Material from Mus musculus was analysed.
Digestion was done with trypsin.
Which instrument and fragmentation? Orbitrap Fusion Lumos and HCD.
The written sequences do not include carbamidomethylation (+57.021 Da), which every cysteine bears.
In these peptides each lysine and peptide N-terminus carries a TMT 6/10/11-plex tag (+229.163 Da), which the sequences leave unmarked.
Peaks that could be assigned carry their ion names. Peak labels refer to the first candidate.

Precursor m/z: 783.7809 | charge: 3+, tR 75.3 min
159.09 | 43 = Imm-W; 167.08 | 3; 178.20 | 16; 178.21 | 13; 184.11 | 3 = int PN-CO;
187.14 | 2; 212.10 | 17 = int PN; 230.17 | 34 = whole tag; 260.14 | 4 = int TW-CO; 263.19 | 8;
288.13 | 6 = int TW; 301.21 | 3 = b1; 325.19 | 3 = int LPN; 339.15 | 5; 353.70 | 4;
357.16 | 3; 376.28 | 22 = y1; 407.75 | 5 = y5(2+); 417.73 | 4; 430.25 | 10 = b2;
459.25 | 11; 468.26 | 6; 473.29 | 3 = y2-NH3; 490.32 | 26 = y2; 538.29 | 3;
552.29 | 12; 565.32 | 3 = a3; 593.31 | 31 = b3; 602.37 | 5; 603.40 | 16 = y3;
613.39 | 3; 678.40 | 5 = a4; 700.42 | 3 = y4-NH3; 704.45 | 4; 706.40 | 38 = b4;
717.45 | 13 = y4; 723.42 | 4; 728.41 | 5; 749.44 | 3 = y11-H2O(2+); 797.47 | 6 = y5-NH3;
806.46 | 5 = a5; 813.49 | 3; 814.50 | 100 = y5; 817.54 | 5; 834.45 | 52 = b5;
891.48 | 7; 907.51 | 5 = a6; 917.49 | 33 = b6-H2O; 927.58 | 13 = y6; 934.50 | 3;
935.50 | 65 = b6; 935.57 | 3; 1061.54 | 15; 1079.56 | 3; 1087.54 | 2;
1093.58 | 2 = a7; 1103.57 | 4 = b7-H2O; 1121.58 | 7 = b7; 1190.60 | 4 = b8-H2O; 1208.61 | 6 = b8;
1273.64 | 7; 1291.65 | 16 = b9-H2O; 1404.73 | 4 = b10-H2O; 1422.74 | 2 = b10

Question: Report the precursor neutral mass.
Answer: The expression (m/z − 1.00728) × 3 evaluates to 2348.321 Da.

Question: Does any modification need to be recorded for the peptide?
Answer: Negative.

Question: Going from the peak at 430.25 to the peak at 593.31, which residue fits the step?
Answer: Gap: 163.06 | Match: tyrosine (Y) | Residue mass: 163.06

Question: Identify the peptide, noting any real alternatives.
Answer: AEYLQTWSTLLPNINK
Match confidence: 0.99

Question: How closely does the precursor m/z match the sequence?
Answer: The calculated value is m/z 783.7788, and the resulting error is +2.7 ppm.